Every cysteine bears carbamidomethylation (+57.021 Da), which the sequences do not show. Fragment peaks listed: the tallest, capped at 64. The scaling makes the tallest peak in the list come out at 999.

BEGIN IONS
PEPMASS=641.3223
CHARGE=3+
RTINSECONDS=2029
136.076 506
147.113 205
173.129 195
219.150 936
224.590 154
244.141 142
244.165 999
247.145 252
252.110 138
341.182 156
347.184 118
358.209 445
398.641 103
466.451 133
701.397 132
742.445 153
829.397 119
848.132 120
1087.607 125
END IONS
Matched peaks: y1 147.11 | y2 244.17 | y3 358.21 | y7 742.45 | b2 247.15 | y3-NH3 341.18 | a2 219.15 | immonium Y 136.08
Proposed peptide: VFEGNSHYVM(ox)SLAINPK 90%
Modified residues: oxidation on M10
Molecular formula: C86H132N22O26S
Mass error: +2.4 ppm
Matched intensity: 71%
Backbone bonds with an ion: 5 of 16
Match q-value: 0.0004
Protein's organism: Sordaria macrospora
Precursor neutral mass: 1920.945 Da
Order not fixed by the main ion series: V1-F2, E3-M10, S11-I14

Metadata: Sample: Sordaria macrospora. Experimental condition: genotype: wild type; medium: SWG medium. Digestion of the proteins employed trypsin. Spectra from Q Exactive HF, fragmentation method HCD.